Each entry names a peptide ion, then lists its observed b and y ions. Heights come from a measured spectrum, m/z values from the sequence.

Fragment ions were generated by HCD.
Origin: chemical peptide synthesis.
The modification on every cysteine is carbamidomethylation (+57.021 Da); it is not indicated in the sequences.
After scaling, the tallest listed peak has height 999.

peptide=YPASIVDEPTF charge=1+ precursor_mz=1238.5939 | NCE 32
166.0863;51 y(1)
261.1234;546 b(2)
267.1339;350 y(2)
332.1605;536 b(3)
364.1867;917 y(3)
419.1925;999 b(4)
493.2293;62 y(4)
532.2766;566 b(5)
608.2562;10 y(5)
631.3450;278 b(6)
707.3246;31 y(6)
746.3719;690 b(7)
820.4087;10 y(7)
875.4146;216 b(8)
972.4673;10 b(9)
1075.5306;21 y(10)

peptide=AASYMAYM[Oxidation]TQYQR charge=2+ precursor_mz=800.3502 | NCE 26
143.0815;110 b(2)
175.1190;190 y(1)
230.1135;230 b(3)
303.1775;190 y(2)
393.1768;140 b(4)
466.2408;310 y(3)
503.2266;30 y(7) 2+
524.2173;190 b(5)
538.7451;20 y(8) 2+
594.2994;180 y(4)
595.2545;110 b(6)
604.2654;100 y(9) 2+
685.7970;120 y(10) 2+
695.3471;380 y(5)
729.3130;60 y(11) 2+
758.3178;50 b(7)
842.3825;450 y(6)
905.3532;20 b(8)
1005.4459;879 y(7)
1076.4829;999 y(8)
1207.5234;420 y(9)
1370.5868;40 y(10)
1457.6188;20 y(11)

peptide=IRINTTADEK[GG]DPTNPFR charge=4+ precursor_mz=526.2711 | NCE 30
175.1190;120 y(1)
210.1237;130 y(3) 2+
249.1634;40 b(4) 2+
267.1452;30 y(4) 2+
270.1924;70 b(2)
299.6872;60 b(5) 2+
322.1874;80 y(2)
350.2110;20 b(6) 2+
366.1954;100 y(6) 2+
383.2765;40 b(3)
419.2401;999 y(3)
497.3195;310 b(4)
533.2831;589 y(4)
544.7778;160 y(8) 2+
598.3671;370 b(5)
609.2991;60 y(9) 2+
628.8333;30 b(10) 2+
634.3307;110 y(5)
666.8126;150 y(10) 2+
686.3468;120 b(11) 2+
699.4148;210 b(6)
702.3311;200 y(11) 2+
731.3835;899 y(6)
752.8550;30 y(12) 2+
770.4519;100 b(7)
785.3970;40 b(13) 2+
846.4105;320 y(7)
885.4789;90 b(8)
1014.5214;30 b(9)
1088.5483;40 y(8)

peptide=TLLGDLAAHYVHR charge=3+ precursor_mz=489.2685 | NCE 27
175.1190;40 y(1)
215.1390;210 b(2)
312.1779;30 y(2)
328.2231;10 b(3)
356.1879;20 y(5) 2+
391.7065;20 y(6) 2+
411.2463;20 y(3)
427.2250;30 y(7) 2+
483.7670;80 y(8) 2+
541.2805;60 y(9) 2+
569.7913;390 y(10) 2+
574.3096;60 y(4)
626.3333;999 y(11) 2+
682.8753;40 y(12) 2+
711.3685;80 y(5)
782.4056;70 y(6)
853.4427;50 y(7)

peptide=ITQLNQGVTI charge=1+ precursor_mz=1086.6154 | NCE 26
343.1976;250 b(3)
456.2816;170 b(4)
517.2980;210 y(5)
570.3246;210 b(5)
631.3409;270 y(6)
698.3832;490 b(6)
744.4250;130 y(7)
755.4046;350 b(7)
854.4730;999 b(8)
872.4836;120 y(8)
955.5208;330 b(9)

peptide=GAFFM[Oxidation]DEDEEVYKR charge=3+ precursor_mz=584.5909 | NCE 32
129.0659;160 b(2)
175.1190;230 y(1)
233.6423;20 y(3) 2+
276.1343;270 b(3)
283.1765;60 y(4) 2+
303.2139;150 y(2)
347.6978;60 y(5) 2+
412.2191;90 y(6) 2+
423.2027;20 b(4)
466.2773;450 y(3)
469.7325;90 y(7) 2+
534.2538;180 y(8) 2+
565.3456;290 y(4)
591.7673;549 y(9) 2+
665.2850;999 y(10) 2+
694.3882;240 y(5)
738.8192;739 y(11) 2+
812.3534;140 y(12) 2+
823.4308;210 y(6)
938.4578;270 y(7)
1067.5004;150 y(8)
1182.5273;350 y(9)
1329.5627;40 y(10)

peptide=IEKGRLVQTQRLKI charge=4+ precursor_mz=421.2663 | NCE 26
132.1019;43 y(1)
243.1339;87 b(2)
437.9455;87 y(11) 3+
480.6438;608 y(12) 3+
517.6545;521 b(13) 3+
523.6580;999 y(13) 3+
656.4146;65 y(11) 2+

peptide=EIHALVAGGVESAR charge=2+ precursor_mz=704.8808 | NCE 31
175.1190;80 y(1)
243.1339;30 b(2)
333.1881;100 y(3)
380.1928;679 b(3)
423.2274;60 y(9) 2+
451.2299;559 b(4)
462.2307;90 y(4)
564.3140;360 b(5)
583.8174;689 y(12) 2+
618.3206;100 y(6)
640.3595;30 y(13) 2+
663.3824;180 b(6)
675.3420;509 y(7)
734.4196;80 b(7)
746.3792;999 y(8)
791.4410;10 b(8)
845.4476;959 y(9)
958.5316;919 y(10)
1029.5687;889 y(11)
1166.6277;80 y(12)

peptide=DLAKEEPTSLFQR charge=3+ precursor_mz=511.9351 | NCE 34
175.1190;659 y(1)
225.6266;60 y(3) 2+
229.1183;689 b(2)
282.1686;30 y(4) 2+
300.1554;80 b(3)
303.1775;240 y(2)
343.6714;20 b(6) 2+
392.1978;20 b(7) 2+
424.7349;70 y(7) 2+
428.2504;40 b(4)
442.7216;30 b(8) 2+
450.2459;999 y(3)
557.2930;90 b(5)
563.3300;350 y(4)
616.3139;20 b(11) 2+
617.8250;20 y(10) 2+
650.3621;549 y(5)
653.3435;130 y(11) 2+
680.3432;20 b(12) 2+
686.3356;340 b(6)
751.4097;130 y(6)
848.4625;90 y(7)
884.4360;20 b(8)
971.4680;30 b(9)
977.5051;20 y(8)
1106.5476;30 y(9)

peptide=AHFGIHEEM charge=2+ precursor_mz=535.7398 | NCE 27
150.0583;140 y(1)
209.1033;999 b(2)
279.1009;40 y(2)
332.1717;140 b(6) 2+
356.1717;230 b(3)
396.6930;300 b(7) 2+
408.1435;40 y(3)
413.1932;50 b(4)
461.2143;659 b(8) 2+
500.2213;450 y(8) 2+
526.2772;170 b(5)
545.2025;190 y(4)
658.2865;30 y(5)
663.3362;160 b(6)
715.3079;230 y(6)
862.3763;789 y(7)
921.4213;40 b(8)
999.4353;20 y(8)

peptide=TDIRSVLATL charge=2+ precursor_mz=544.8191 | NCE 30
132.1019;330 y(1)
217.0819;80 b(2)
233.1496;819 y(2)
304.1867;40 y(3)
336.6874;30 b(6) 2+
393.2294;60 b(7) 2+
428.7480;50 b(8) 2+
479.2718;100 b(9) 2+
486.2671;60 b(4)
573.2991;30 b(5)
672.3675;260 b(6)
759.4723;40 y(7)
785.4516;609 b(7)
856.4887;999 b(8)
872.5564;40 y(8)
957.5364;300 b(9)

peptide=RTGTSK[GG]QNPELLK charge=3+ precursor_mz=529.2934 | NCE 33
147.1128;270 y(1)
258.1561;30 b(2)
260.1969;180 y(2)
300.1918;130 y(5) 2+
315.1775;20 b(3)
357.2133;10 y(6) 2+
373.2012;70 b(6) 2+
373.2809;140 y(3)
416.2252;180 b(4)
421.2425;10 y(7) 2+
437.2305;120 b(7) 2+
494.2520;70 b(8) 2+
503.2572;350 b(5)
542.3115;30 y(8) 2+
542.7783;30 b(9) 2+
599.3763;999 y(5)
607.2996;110 b(10) 2+
663.8417;110 b(11) 2+
713.4192;470 y(6)
720.3837;10 b(12) 2+
745.3951;130 b(6)
841.4778;240 y(7)
873.4537;100 b(7)
987.4966;80 b(8)